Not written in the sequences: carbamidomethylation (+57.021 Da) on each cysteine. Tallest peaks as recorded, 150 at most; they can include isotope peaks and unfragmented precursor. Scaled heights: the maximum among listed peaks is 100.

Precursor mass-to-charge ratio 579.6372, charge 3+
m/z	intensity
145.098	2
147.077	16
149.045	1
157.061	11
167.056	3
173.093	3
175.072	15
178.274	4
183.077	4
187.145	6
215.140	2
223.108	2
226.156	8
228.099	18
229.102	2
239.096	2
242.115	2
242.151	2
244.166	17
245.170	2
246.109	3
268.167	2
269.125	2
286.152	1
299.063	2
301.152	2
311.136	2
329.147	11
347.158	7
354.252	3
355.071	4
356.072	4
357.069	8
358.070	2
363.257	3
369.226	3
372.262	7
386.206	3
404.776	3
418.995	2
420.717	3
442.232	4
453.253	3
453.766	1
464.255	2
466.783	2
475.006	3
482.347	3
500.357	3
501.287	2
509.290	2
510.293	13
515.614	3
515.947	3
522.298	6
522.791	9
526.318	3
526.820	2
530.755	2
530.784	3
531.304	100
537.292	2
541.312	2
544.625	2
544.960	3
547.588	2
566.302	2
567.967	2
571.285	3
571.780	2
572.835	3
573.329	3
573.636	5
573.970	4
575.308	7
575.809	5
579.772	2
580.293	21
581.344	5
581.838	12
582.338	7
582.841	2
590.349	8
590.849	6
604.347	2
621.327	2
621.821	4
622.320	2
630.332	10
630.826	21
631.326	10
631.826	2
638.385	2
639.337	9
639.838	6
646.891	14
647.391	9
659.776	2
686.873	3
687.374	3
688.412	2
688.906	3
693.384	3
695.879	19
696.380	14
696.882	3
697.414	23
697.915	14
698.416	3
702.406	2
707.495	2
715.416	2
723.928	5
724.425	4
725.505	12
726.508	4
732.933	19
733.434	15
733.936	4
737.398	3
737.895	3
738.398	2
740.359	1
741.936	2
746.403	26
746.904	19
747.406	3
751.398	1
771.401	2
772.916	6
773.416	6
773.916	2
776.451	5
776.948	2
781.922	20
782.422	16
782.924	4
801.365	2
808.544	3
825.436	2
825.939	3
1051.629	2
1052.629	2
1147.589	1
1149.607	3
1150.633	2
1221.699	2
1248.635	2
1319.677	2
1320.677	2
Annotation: 746.403 [y12 2+] | 697.414 [y12-H3PO4 2+] | 630.826 [y10-NH3 2+] | 781.922 [y13 2+] | 746.904 [y12 2+ M+1] | 695.879 [y11 2+] | 732.933 [y13-H3PO4 2+] | 228.099 [b3-H2O] | 244.166 [y2] | 782.422 [y13 2+ M+1] | 147.077 [a2] | 733.434 [y13-H3PO4 2+ M+1] | 175.072 [b2] | 696.380 [y11 2+ M+1] | 697.915 [y12-H3PO4 2+ M+1] | 646.891 [y11-H3PO4 2+] | 725.505 [y6] | 157.061 [b2-H2O] | 329.147 [b4-H2O] | 631.326 [y10-NH3 2+ M+1] | 630.332 [y10-H2O 2+] | 639.337 [y10 2+] | 647.391 [y11-H3PO4 2+ M+1] | 226.156 [y2-H2O] | 590.349 [y10-H3PO4 2+] | 575.308 [y9 2+] | 372.262 [y3] | 347.158 [b4] | 639.838 [y10 2+ M+1] | 187.145 [int. TI-CO] | 590.849 [y10-H3PO4 2+ M+1] | 773.416 [y13-H2O 2+ M+1] | 772.916 [y13-H2O 2+] | 575.809 [y9 2+ M+1] | 573.636 [parent-H2O 3+] | 776.451 [y14-H3PO4 2+] | 726.508 [y6 M+1] | 782.924 [y13 2+ M+2] | 733.936 [y13-H3PO4 2+ M+2] | 442.232 [b5-H2O] | 573.970 [parent-H2O 3+ M+1] | 737.895 [y12-NH3 2+] | 825.939 [y14 2+ M+1] | 173.093 [int. AT] | 354.252 [y3-H2O] | 698.416 [y12-H3PO4 2+ M+2] | 526.318 [y9-H3PO4 2+] | 363.257 [y6 2+] | 686.873 [y11-H2O 2+] | 696.882 [y11 2+ M+2] | 246.109 [b3] | 500.357 [y4] | 737.398 [y12-H2O 2+] | 747.406 [y12 2+ M+2] | 482.347 [y4-H2O] | 687.374 [y11-H2O 2+ M+1] | 808.544 [y7-H3PO4] | 1149.607 [y9] | 404.776 [y7-H3PO4 2+] | 215.140 [int. TI] | 145.098 [int. AT-CO] | 825.436 [y14 2+] | 1051.629 [y9-H3PO4] | 242.151 [int. IQ] | 1052.629 [y9-H3PO4 M+1] | 631.826 [y10-NH3 2+ M+2] | 245.170 [y2 M+1] | 229.102 [b3-H2O M+1] | 526.820 [y9-H3PO4 2+ M+1] | 738.398 [y12-NH3 2+ M+1] | 773.916 [y13-H2O 2+ M+2] | 566.302 [y9-H2O 2+] | 776.948 [y14-H3PO4 2+ M+1] | 453.766 [y7 2+]
Leading candidate: SSATIQNET(+79.97)PKKKPK (99%)
Chemical formula: C71H126N21O27P
Share of listed intensity explained: 62%
Stretches of unproven order: N7-E8, P10-K11, P14-K15

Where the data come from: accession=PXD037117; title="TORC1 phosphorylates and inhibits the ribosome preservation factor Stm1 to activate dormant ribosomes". Species in the dataset: Saccharomyces cerevisiae and Homo sapiens. Spectra were acquired on Orbitrap Fusion Lumos.